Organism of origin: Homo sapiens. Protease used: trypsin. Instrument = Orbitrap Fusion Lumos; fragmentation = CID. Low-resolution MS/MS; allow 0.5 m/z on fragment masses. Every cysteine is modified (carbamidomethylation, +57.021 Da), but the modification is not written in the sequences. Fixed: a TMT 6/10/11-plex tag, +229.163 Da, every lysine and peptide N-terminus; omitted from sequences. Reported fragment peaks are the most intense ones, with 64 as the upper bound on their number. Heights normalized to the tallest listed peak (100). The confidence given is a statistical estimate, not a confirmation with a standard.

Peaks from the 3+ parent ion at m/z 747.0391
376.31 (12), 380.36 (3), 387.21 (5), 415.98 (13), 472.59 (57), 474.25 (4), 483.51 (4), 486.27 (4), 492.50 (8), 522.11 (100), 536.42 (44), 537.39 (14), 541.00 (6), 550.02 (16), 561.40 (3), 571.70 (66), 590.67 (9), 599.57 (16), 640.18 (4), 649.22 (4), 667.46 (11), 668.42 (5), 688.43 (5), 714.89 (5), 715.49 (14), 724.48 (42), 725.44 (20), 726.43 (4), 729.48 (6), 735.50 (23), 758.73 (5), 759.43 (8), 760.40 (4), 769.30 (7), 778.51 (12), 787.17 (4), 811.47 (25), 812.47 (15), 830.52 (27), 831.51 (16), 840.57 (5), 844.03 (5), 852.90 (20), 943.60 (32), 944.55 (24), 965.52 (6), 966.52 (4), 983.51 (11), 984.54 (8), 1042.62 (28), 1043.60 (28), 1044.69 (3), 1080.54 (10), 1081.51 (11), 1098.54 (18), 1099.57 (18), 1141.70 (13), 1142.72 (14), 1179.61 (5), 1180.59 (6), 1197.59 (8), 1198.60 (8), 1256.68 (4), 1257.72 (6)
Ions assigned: 376.31 = y1; 536.42 = y2; 667.46 = y3; 724.48 = y4; 811.47 = y5; 983.51 = y7; 492.50 = y7^2; 1098.54 = y8; 550.02 = y8^2; 1197.59 = y9; 599.57 = y9^2; 688.43 = b4; 759.43 = b5; 830.52 = b6; 415.98 = b6^2; 943.60 = b7; 472.59 = b7^2; 1042.62 = b8; 522.11 = b8^2; 1141.70 = b9; 571.70 = b9^2; 1256.68 = b10; 714.89 = b12^2; 787.17 = b14^2; 852.90 = b15^2; 965.52 = y7-H2O; 1080.54 = y8-H2O; 1081.51 = y8-NH3; 1179.61 = y9-H2O; 1180.59 = y9-NH3; 537.39 = y2+i; 668.42 = y3+i; 725.44 = y4+i; 760.40 = b5+i; 831.51 = b6+i; 944.55 = b7+i; 984.54 = y7+i
Proposed peptide: DDDIAALVVDN(+0.98)GSGMCK
Assignment confidence: 95%
Alternatives: none found
Mods: deamidation on N11
Molecular formula: C87[13C]8H157N21[15N]2O34S2
Bonds covered: 12 of 16
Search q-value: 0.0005
Protein: Actin, cytoplasmic 1 (ACTB, P60709)
Species: Homo sapiens
Observed mass: 2238.095 Da